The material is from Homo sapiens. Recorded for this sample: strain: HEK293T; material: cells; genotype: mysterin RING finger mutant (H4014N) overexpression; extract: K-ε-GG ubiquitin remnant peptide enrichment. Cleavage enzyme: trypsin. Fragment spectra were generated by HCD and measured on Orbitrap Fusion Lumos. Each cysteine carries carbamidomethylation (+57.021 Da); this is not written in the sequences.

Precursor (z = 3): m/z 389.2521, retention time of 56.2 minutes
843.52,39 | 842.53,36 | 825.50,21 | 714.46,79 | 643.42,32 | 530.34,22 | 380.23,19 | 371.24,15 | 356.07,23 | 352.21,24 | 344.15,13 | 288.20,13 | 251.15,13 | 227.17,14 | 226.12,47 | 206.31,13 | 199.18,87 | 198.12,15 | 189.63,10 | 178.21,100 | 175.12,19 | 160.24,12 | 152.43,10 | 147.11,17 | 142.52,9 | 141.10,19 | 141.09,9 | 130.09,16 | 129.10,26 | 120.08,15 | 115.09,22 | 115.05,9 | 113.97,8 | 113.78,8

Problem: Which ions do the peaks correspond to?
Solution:
* 175.12 = y1
* 199.18 = a2
* 227.17 = b2
* 288.20 = y2
* 530.34 = y3
* 643.42 = y4
* 714.46 = y5
* 825.50 = y6-NH3
* 842.53 = y6
* 843.52 = y6 M+1

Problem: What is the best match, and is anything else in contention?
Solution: LIPQALK[GG]IR
Est. probability: 0.99

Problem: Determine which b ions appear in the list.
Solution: b2.